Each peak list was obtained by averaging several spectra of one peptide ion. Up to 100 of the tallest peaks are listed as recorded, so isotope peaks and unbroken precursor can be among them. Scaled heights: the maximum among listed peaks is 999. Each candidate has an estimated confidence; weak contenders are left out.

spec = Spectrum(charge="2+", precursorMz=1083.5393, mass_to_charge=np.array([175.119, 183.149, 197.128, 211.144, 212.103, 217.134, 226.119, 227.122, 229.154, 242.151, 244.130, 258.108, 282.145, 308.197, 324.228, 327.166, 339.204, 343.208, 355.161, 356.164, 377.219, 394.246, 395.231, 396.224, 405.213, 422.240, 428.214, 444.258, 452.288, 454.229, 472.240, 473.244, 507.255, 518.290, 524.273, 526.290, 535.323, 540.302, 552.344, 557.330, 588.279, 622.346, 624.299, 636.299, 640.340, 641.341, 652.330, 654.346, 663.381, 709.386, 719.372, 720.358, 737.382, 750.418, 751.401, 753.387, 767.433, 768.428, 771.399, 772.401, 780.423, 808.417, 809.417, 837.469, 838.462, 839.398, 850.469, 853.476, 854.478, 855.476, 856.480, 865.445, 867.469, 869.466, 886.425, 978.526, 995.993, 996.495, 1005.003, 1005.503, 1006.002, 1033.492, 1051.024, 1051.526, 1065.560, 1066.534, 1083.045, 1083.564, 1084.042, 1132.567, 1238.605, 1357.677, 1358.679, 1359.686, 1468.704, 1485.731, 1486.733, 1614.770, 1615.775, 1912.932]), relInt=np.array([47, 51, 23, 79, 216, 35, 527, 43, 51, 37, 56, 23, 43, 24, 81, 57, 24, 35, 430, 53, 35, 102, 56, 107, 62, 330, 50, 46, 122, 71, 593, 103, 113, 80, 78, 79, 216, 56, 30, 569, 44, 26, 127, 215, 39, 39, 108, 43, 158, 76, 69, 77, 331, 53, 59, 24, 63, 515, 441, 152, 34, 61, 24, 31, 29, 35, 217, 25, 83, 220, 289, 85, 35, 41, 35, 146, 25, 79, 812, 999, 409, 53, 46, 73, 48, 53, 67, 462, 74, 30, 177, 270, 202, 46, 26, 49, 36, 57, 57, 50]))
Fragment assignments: [(175.119, "y1 +R"), (343.208, "y3 +PA"), (444.258, "y4 +T"), (771.399, "y7 +PTE"), (886.425, "y8 +D"), (1033.492, "y9 +F"), (1132.567, "y10 +V"), (1357.677, "y12 +PQ"), (1912.932, "y17"), (753.387, "y7-H2O"), (1468.704, "y13-H2O"), (996.495, "y18-H2O²⁺"), (772.401, "y7+i"), (1358.679, "y12+i"), (1359.686, "y12+2i")]
Proposed peptide: GVPPSIEQ[Deamidated]PQVFDPTETPAR - 60% / GVPPSIEQPQ[Deamidated]VFDPTETPAR - 25%
The peaks do not settle the modification site.

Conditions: In terms of species, the sample is from Escherichia coli. MS/MS fragmentation: HCD.